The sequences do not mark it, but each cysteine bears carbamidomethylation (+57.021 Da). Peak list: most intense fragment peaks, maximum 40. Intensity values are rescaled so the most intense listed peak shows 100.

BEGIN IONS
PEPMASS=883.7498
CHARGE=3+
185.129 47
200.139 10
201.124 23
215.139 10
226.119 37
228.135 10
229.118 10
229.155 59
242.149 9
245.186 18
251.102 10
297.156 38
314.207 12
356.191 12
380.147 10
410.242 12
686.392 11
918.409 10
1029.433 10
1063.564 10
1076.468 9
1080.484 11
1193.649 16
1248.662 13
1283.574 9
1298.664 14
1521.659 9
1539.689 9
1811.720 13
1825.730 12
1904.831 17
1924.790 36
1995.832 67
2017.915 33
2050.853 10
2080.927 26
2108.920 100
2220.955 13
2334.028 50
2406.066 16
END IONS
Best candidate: AIVDCGFEHPSEVQHECIPQAIL - 0.70
Peak identities:
ion	m/z
b(18)	2108.92
b(17)	1995.83
b(20)	2334.03
b(2)	185.13
internal PQA	297.16
a(18)	2080.93
y(2)	245.19
internal IPQA	410.24
b(16)++	918.41

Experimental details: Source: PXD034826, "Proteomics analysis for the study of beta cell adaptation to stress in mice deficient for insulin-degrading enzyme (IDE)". Taxon: Mus musculus. Sample conditions: strain: NOD; material: pancreatic islets. The sample was digested using trypsin. Instrument for these spectra: timsTOF. Peaks come from MaxQuant's processed lists, in which most multiply charged fragments are given as 1+.